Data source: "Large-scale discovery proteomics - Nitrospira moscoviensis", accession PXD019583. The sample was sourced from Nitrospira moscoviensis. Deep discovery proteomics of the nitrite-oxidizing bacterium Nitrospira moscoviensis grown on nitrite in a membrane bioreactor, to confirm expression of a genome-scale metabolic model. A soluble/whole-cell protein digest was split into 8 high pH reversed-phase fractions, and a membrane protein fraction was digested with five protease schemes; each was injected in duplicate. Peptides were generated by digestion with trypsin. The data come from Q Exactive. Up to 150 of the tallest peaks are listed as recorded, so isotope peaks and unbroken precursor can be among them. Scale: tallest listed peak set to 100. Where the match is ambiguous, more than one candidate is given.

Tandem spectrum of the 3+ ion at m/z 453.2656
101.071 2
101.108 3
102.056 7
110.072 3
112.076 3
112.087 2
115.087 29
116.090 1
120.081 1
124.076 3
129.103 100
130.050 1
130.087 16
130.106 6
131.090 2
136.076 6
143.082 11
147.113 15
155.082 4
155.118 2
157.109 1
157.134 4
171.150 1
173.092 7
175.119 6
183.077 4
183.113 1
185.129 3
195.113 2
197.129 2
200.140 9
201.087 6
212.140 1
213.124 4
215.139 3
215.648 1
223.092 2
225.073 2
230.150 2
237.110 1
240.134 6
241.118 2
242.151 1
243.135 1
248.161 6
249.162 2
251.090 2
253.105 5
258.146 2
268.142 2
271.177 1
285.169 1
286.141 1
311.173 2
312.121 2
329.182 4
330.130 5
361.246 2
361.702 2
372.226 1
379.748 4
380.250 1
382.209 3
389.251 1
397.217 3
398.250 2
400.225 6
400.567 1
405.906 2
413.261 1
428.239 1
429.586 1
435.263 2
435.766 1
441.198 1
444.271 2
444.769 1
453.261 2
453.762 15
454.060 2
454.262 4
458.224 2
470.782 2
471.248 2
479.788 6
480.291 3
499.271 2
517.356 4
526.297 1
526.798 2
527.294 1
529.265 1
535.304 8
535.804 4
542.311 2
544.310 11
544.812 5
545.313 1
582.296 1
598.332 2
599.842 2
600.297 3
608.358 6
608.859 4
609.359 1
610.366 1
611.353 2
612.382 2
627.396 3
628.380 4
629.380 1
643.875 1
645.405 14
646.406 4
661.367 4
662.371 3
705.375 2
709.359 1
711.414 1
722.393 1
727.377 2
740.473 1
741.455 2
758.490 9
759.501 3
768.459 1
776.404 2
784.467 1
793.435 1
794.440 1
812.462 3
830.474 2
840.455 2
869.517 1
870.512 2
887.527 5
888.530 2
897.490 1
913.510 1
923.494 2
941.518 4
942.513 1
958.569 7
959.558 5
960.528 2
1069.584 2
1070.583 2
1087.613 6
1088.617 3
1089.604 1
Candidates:
1. AAKEAEIQRLTK - firm, 99%
Molecular formula: C58H104N18O19; Calculated monoisotopic mass: 1356.7725 Da; Share of listed intensity explained: 70%; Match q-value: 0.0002; Protein: OmpA-like domain-containing protein (NITMOv2_2507, A0A0K2GD97); Position in protein: 344-355; Organism: Nitrospira moscoviensis; Observed mass: 1356.775 Da
Fragment assignments:
ion	m/z
y1-H2O	129.103
a2	115.087
y1-NH3	130.087
y1	147.113
y5	645.405
y9 2+	544.310
b2	143.082
int. AK	200.140
y6	758.490
y9-H2O 2+	535.304
imm E	102.056
int. EA-CO	173.092
y8	958.569
y8 2+	479.788
int. KE-H2O	240.134
y2	248.161
y10 2+	608.358
int. EA	201.087
y9	1087.613
y1-H2O M+1	130.106
y7	887.527
y9 2+ M+1	544.812
int. EAE	330.130
int. EA-H2O	183.077
y5 M+1	646.406
y9-H2O 2+ M+1	535.804
y10 2+ M+1	608.859
int. AKE	329.182
y5-NH3	628.380
y6 2+	379.748
int. LT	215.139
b6	600.297
y9 M+1	1088.617
y8 2+ M+1	480.291
imm K	101.108
y5-H2O	627.396
b4-H2O	382.209
int. KEAE	458.224
y2-H2O	230.150
y7 2+	444.271
y10 3+	405.906
int. EAE-H2O	312.121
int. KE	258.146
y2 M+1	249.162
imm Q	101.071
b9 2+	499.271
int. LT-H2O	197.129
y7 M+1	888.530
int. IQR	398.250
y9-NH3	1070.583
y7-H2O 2+	435.263
y3	361.246
y10-NH3 2+	599.842
y8-H2O 2+	470.782
imm R-NH3	112.087
int. AKE-H2O	311.173
y7-NH3	870.512
y1-NH3 M+1	131.090
int. EI	243.135
y6-H2O	740.473
b3	271.177
int. EIQR	527.294
y5-NH3 M+1	629.380
y11 2+	643.875
y7-H2O	869.517
y10 2+ M+2	609.359
a2 M+1	116.090
y6 2+ M+1	380.250
y9 2+ M+2	545.313
y7 2+ M+1	444.769
y11 3+	429.586
y7-H2O 2+ M+1	435.766
int. IQ	242.151
int. QR	285.169